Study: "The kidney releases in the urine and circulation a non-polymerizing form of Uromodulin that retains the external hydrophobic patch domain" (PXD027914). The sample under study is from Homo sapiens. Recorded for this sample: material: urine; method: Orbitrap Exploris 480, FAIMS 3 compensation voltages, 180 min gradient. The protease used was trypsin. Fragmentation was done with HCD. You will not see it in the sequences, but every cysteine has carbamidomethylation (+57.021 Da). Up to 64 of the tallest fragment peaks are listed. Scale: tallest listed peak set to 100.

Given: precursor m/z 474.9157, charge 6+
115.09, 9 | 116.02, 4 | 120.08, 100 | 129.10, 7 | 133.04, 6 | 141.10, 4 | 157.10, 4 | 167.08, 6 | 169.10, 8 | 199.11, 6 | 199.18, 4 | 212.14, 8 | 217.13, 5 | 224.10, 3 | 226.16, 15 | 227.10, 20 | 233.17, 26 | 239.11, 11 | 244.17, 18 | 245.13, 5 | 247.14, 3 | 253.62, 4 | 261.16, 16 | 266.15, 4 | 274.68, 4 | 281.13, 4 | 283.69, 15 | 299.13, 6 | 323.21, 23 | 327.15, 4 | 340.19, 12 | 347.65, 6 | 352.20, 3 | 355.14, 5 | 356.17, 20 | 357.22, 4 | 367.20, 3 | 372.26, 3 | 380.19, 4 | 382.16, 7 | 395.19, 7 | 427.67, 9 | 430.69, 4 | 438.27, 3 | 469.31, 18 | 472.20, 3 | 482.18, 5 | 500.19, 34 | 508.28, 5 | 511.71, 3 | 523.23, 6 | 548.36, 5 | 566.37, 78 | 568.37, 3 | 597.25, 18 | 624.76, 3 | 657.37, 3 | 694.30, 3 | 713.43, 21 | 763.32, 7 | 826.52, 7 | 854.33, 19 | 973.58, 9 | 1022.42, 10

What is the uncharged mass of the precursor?
Mass (neutral) 2843.451 Da, computed as (m/z − 1.00728) × 6.

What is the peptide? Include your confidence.
THTCPPCPAPELLGGPSVFLFPPKPK
Confidence: 99%
Close rivals: none

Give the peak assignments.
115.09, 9 [unassigned] | 116.02, 4 [unassigned] | 120.08, 100 [imm. F] | 129.10, 7 [y1-H2O] | 133.04, 6 [imm. C(cam)] | 141.10, 4 [int PA-CO] | 157.10, 4 [unassigned] | 167.08, 6 [unassigned] | 169.10, 8 [int PA] | 199.11, 6 [int PE-CO] | 199.18, 4 [unassigned] | 212.14, 8 [unassigned] | 217.13, 5 [int FP-CO] | 224.10, 3 [unassigned] | 226.16, 15 [y2-H2O] | 227.10, 20 [int PE] | 233.17, 26 [int FL-CO] | 239.11, 11 [b2] | 244.17, 18 [y2] | 245.13, 5 [int FP] | 247.14, 3 [int VF] | 253.62, 4 [unassigned] | 261.16, 16 [int FL] | 266.15, 4 [int PAP] | 274.68, 4 [unassigned] | 281.13, 4 [unassigned] | 283.69, 15 [y5++] | 299.13, 6 [b5++] | 323.21, 23 [int PPK] | 327.15, 4 [unassigned] | 340.19, 12 [unassigned] | 347.65, 6 [b6++] | 352.20, 3 [unassigned] | 355.14, 5 [int CPP] | 356.17, 20 [unassigned] | 357.22, 4 [y6++] | 367.20, 3 [unassigned] | 372.26, 3 [y3] | 380.19, 4 [unassigned] | 382.16, 7 [unassigned] | 395.19, 7 [int PAPE] | 427.67, 9 [b7++] | 430.69, 4 [unassigned] | 438.27, 3 [unassigned] | 469.31, 18 [y4] | 472.20, 3 [unassigned] | 482.18, 5 [b4-H2O] | 500.19, 34 [b4] | 508.28, 5 [int PAPEL] | 511.71, 3 [b9++] | 523.23, 6 [int PPCPA] | 548.36, 5 [unassigned] | 566.37, 78 [y5] | 568.37, 3 [unassigned] | 597.25, 18 [b5] | 624.76, 3 [b11++] | 657.37, 3 [unassigned] | 694.30, 3 [b6] | 713.43, 21 [y6] | 763.32, 7 [unassigned] | 826.52, 7 [y7] | 854.33, 19 [b7] | 973.58, 9 [y8] | 1022.42, 10 [b9]

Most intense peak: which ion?
Peak m/z 120.08 -> imm. F: the immonium ion of phenylalanine.

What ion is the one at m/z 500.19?
The peak at m/z 500.19 is assigned to b4, which represents the first 4 residues (THTC), charge 1+.

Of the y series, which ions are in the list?
y2, y3, y4, y5, y6, y7 and y8.